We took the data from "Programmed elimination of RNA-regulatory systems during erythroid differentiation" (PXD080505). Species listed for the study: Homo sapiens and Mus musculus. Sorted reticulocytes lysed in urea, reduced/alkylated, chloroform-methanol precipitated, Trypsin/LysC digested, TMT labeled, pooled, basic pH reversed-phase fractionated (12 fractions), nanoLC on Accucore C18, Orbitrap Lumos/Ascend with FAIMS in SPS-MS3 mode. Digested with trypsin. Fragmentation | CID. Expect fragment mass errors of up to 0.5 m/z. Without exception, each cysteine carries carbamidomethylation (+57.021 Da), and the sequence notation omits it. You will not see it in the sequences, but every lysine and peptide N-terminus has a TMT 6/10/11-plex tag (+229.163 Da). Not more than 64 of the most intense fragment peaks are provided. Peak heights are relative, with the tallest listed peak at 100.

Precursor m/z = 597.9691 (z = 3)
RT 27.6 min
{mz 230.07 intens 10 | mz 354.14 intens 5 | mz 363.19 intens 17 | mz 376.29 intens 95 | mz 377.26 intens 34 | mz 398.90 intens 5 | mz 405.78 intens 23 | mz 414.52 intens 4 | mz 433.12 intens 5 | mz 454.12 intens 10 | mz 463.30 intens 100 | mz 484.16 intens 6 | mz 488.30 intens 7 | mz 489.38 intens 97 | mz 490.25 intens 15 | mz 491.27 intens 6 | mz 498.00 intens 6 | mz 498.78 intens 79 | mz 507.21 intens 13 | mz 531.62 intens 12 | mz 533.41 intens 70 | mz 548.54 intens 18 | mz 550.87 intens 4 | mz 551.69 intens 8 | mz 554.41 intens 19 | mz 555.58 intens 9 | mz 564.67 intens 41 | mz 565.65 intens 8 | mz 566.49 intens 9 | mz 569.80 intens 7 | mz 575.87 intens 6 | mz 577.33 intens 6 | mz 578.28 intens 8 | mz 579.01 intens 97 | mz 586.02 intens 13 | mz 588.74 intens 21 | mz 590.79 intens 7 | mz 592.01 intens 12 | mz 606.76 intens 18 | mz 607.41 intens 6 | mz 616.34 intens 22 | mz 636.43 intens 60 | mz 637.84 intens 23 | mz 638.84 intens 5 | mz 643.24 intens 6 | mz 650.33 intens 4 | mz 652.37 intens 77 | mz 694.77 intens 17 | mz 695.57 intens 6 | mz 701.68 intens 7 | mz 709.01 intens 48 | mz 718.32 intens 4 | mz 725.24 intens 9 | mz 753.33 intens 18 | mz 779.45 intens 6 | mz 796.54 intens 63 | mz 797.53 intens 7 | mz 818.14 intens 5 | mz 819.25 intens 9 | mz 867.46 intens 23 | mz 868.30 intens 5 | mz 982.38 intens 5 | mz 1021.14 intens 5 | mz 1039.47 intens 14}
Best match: CPEHGDACFLK
Probability: 0.99
PTMs: only the fixed ones
Chemical formula: C72[13C]8H124N18[15N]2O22S2
Theoretical neutral mass: 1790.8850 Da
Precursor error: +0.3 ppm
Explained intensity: 69%
Bond coverage: 8 of 10
Protein: Transcription termination factor 2 (Ttf2, Q5NC05)
Position in protein: 6-16
Order not fixed by the main ion series: C1-E3
Marked peaks:
376.29	y1
377.26	y1 iso1
398.90	y4++
405.78	b5++
454.12	b6-H2O++
463.30	b6++
489.38	y2
490.25	y2 iso1
498.78	b7++
569.80	b8-H2O++
579.01	b8++
588.74	y8++
592.01	prec-H2O+++
616.34	b3
636.43	y3
643.24	b9-H2O++
652.37	b9++
709.01	b10++
753.33	b4
779.45	y4-NH3
796.54	y4
797.53	y4 iso1
867.46	y5
868.30	y5 iso1
982.38	y6
1039.47	y7